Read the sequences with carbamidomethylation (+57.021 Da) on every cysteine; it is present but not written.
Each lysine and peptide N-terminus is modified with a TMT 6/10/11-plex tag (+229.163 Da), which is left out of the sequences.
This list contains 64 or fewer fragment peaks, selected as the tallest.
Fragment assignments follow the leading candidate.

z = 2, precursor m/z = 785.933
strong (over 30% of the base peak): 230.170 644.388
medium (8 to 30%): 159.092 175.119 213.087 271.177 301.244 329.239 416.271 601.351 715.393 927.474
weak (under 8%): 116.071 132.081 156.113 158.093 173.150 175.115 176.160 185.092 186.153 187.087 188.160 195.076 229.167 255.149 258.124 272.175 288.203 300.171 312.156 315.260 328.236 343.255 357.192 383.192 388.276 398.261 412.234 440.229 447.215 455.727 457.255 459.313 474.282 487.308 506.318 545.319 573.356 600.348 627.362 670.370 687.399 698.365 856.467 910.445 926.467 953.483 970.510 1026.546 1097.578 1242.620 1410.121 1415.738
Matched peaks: 230.17 cleaved tag | 644.39 y5 | 301.24 a1 | 175.12 y1 | 159.09 imm. W | 329.24 b1 | 416.27 b2 | 601.35 b4 | 213.09 int PD | 927.47 b7 | 715.39 b5 | 271.18 y2-NH3 | 158.09 y1-NH3 | 487.31 b3 | 272.18 int WL-CO | 1242.62 y11 | 457.26 y3-NH3 | 312.16 int PDV | 459.31 a3 | 1097.58 b9 | 474.28 y3 | 357.19 int VAW | 383.19 int PDVA | 258.12 int AW | 300.17 int WL | 856.47 y7 | 545.32 y4 | 687.40 a5 | 388.28 a2 | 398.26 b2-H2O | 953.48 y8-NH3 | 185.09 int PD-CO | 573.36 a4 | 288.20 y2 | 698.37 b5-NH3 | 1026.55 b8 | 910.45 b7-NH3 | 627.36 y5-NH3 | 970.51 y8
Potential peptides:
1. VSANNPDVAWLR, 99%
Modified residues: only the fixed ones | Chemical formula: C67[13C]4H112N19[15N]O20 | Measured neutral mass: 1569.851 Da | Residues the ladder does not order: P6-D7

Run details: organism=Emiliania huxleyi. Digested with trypsin. MS instrument: Q Exactive HF | fragmentation: HCD.